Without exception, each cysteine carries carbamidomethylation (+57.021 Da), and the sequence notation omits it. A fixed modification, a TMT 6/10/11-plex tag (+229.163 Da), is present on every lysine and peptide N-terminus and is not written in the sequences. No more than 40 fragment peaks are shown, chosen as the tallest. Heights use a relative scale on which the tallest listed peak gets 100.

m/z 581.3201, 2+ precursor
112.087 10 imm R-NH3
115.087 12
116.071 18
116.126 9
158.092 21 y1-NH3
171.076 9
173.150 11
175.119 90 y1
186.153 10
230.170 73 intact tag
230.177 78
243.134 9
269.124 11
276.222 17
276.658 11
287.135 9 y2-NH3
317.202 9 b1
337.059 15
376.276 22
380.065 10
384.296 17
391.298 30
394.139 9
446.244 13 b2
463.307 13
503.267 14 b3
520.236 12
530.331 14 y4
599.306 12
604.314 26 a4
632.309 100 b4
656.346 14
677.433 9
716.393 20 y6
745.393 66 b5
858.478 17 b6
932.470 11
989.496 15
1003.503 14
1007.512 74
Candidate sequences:
* SEGELLER, 99%
Formula: C46[13C]4H85N12[15N]O18 | Calculated mass: 1160.6240 Da | Mass error: +1.4 ppm | Intensity explained: 50% | Backbone bonds with an ion: 7 of 7 | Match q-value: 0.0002 | Observed mass: 1160.626 Da | Order not shown by the fragments: none

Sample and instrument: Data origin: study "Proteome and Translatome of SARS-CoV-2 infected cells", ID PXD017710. The biological material was derived from Homo sapiens. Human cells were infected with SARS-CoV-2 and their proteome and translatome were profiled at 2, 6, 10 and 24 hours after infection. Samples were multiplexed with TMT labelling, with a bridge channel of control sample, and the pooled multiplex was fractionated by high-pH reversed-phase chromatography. Sample details: run type: fraction series; material: cells; fraction: 1. Digested with trypsin. These are HCD spectra acquired on Q Exactive HF.